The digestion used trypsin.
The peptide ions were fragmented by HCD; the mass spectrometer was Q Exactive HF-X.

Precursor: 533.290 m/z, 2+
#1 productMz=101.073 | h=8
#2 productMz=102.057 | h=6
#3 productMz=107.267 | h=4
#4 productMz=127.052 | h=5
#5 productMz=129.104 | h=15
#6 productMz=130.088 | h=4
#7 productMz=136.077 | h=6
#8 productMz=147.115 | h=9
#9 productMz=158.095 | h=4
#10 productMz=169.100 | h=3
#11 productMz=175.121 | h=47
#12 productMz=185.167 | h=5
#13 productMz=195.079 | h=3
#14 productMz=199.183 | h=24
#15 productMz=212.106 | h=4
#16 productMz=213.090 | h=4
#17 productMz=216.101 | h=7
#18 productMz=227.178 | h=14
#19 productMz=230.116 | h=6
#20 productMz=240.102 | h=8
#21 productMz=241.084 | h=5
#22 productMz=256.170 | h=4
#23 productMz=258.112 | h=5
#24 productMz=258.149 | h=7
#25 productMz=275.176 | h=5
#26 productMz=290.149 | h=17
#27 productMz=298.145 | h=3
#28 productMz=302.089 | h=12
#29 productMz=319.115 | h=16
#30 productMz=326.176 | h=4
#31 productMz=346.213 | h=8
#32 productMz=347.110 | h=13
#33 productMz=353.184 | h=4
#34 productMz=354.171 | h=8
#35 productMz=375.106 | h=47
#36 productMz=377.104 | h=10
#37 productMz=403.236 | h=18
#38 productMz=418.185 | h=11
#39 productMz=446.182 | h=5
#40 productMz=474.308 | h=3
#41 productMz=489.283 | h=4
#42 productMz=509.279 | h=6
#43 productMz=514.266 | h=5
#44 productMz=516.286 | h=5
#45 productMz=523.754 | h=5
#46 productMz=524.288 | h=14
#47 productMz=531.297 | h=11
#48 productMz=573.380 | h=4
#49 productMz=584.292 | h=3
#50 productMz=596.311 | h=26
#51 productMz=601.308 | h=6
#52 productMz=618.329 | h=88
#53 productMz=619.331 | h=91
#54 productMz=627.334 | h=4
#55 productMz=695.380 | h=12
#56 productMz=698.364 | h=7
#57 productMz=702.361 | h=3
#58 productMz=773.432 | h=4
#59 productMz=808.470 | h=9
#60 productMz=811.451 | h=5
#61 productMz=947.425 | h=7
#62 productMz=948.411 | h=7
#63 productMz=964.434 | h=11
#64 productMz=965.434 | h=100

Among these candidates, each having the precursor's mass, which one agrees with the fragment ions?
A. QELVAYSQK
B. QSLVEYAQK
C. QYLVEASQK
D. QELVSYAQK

Candidate D. Per candidate, the matched b and y ions number 6 for A, 5 for B, 2 for C and 8 for D.

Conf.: firm
Marked peaks:
147.115: y1
275.176: y2
346.213: y3
509.279: y4
596.311: y5
695.380: y6
808.470: y7
258.112: b2
129.104: y1-H2O
130.088: y1-NH3
258.149: y2-NH3
290.149: y5-NH3++
240.102: b2-H2O
241.084: b2-NH3
353.184: b3-H2O
354.171: b3-NH3
702.361: b6-H2O
101.073: a1
230.116: a2
524.288: parent-H2O++
102.057: E immonium
136.077: Y immonium
Another precursor seems to contribute: GVVLAVTHDR [z=2] - y1 175.121, b3 256.170, y5 627.334, y6 698.364, y7 811.451